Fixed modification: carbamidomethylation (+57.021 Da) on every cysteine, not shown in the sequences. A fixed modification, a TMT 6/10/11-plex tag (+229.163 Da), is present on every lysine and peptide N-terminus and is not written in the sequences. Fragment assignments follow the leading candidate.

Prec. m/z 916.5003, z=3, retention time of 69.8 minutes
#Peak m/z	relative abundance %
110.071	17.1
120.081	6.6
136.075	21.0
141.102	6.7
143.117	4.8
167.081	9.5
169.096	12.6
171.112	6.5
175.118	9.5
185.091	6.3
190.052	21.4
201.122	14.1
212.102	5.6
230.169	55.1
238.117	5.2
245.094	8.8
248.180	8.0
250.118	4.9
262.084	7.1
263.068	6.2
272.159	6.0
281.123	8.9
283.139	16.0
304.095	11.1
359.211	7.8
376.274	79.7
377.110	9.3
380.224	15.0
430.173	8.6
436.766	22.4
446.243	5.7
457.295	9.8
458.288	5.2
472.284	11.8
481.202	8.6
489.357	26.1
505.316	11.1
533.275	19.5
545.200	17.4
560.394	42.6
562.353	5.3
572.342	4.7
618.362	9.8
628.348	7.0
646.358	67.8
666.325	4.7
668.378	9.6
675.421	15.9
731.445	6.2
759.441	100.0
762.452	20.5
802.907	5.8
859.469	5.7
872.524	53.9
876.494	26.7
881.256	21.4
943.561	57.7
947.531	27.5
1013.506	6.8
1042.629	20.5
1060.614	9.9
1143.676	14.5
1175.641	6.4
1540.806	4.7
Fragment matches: y1 at 376.274 | y2 at 489.357 | y3 at 560.394 | y4 at 675.421 | y5 at 762.452 | y6 at 876.494 | y7 at 947.531 | y8 at 1060.614 | y9 at 1175.641 | y13^2 at 802.907 | b1 at 359.211 | b2 at 446.243 | b3 at 533.275 | b4 at 646.358 | b5 at 759.441 | b6 at 872.524 | b7 at 943.561 | b8 at 1042.629 | b9 at 1143.676 | y6-17 at 859.469 | y13-64 at 1540.806 | b4-18 at 628.348 | a4 at 618.362 | a5 at 731.445 | internal PA-28 at 141.102 | internal AV-28 at 143.117 | internal PA at 169.096 | internal AV at 171.112 | internal SL at 201.122 | internal NM[+15.9949] at 262.084 | internal M[+15.9949]D at 263.068 | internal AVT at 272.159 | internal PAN at 283.139 | internal NM[+15.9949]D at 377.110 | internal PANM[+15.9949] at 430.173 | internal PANM[+15.9949]D at 545.200 | whole tag at 230.169
Best match: ESSLILAVTPANM[+15.9949]DLANSDALK (high)
Theoretical neutral mass: 2746.4828 Da | Matched intensity: 74% | Backbone bonds with an ion: 18 of 21 | Source protein: Dynamin-2 (Dnm2, P39054) | Protein positions: 167-188 | Species: Mus musculus

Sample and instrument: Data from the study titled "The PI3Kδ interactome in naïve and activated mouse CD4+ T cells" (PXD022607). Sample source (organism): Mus musculus. The sample: material: CD4+ T cell blasts; extract: streptavidin affinity purification; mixed: p110δ-AviTag vs control pull-down, unstimulated vs TCR-stimulated. The protease here was trypsin. Which instrument and fragmentation? Q Exactive Plus and HCD.